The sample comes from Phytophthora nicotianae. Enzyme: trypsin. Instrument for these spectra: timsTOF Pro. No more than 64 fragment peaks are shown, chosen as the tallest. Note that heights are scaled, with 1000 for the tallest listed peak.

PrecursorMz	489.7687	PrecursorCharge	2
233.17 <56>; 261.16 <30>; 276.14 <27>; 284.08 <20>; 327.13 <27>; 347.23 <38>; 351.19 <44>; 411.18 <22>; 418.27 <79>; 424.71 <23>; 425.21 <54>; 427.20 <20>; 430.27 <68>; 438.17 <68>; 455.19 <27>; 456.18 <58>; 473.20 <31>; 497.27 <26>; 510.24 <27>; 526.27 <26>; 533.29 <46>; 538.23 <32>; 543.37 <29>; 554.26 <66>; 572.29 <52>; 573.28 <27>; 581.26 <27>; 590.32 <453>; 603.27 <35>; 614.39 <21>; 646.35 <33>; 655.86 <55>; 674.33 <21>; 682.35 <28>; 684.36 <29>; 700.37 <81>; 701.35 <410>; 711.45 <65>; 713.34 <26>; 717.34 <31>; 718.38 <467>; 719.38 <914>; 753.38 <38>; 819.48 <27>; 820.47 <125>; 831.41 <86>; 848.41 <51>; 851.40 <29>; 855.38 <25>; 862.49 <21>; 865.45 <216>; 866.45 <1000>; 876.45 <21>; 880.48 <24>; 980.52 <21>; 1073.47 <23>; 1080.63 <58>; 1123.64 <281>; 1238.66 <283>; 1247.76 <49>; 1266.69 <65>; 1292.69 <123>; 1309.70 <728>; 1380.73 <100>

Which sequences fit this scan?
{"IFQGDATVK": "confident"}

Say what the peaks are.
233.17,a2
261.16,b2
347.23,y3
418.27,y4
424.71,y8-NH3²⁺
533.29,y5
590.32,y6
700.37,y7-H2O
701.35,y7-NH3
718.38,y7
848.41,y8-NH3
865.45,y8

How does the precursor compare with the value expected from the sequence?
Theoretical m/z = 489.7664, thus error = +4.7 ppm.